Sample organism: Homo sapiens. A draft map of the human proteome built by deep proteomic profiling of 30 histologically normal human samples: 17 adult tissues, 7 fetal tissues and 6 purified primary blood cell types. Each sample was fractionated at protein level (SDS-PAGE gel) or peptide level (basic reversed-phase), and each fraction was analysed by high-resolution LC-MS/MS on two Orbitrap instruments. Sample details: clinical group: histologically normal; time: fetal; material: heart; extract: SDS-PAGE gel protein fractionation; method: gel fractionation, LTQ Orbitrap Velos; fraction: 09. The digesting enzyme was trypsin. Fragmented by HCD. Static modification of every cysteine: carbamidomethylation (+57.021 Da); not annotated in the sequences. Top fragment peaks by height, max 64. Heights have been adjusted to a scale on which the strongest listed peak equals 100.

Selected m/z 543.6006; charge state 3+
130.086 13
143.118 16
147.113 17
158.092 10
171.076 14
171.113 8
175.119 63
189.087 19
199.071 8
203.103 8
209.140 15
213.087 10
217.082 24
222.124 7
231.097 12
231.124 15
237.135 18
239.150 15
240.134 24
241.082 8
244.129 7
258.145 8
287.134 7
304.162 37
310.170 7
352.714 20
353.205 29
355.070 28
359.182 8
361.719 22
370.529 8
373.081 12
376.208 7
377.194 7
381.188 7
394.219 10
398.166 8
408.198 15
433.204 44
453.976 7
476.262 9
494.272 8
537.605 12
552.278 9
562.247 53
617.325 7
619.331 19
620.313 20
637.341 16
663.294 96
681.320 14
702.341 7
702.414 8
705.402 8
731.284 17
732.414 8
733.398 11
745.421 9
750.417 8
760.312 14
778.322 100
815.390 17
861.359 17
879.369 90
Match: QKHVSGITDTEEER (prob. 99%)
Modifications: none
Monoisotopic mass: 1627.7802 Da
Precursor mass error: -0.1 ppm
Explained intensity: 70%
Bonds covered: 9 of 13
Organism: Homo sapiens
Measured neutral mass: 1627.780 Da
Assignments:
  175.119 y1
  304.162 y2
  433.204 y3
  562.247 y4
  663.294 y5
  778.322 y6
  879.369 y7
  394.219 b3
  637.341 b6
  158.092 y1-NH3
  287.134 y2-NH3
  760.312 y6-H2O
  861.359 y7-H2O
  239.150 b2-H2O
  240.134 b2-NH3
  376.208 b3-H2O
  377.194 b3-NH3
  476.262 b4-NH3
  619.331 b6-H2O
  620.313 b6-NH3
  310.170 b6-H2O++
  732.414 b7-H2O
  733.398 b7-NH3
  143.118 int GI-CO
  171.113 int GI
  189.087 int TD-CO
  199.071 int TD-H2O
  203.103 int TE-CO
  209.140 int HV-CO
  213.087 int TE-H2O
  217.082 int TD
  231.097 int TE
  237.135 int HV
  244.129 int VSG
  258.145 int SGI
  381.188 int HVSG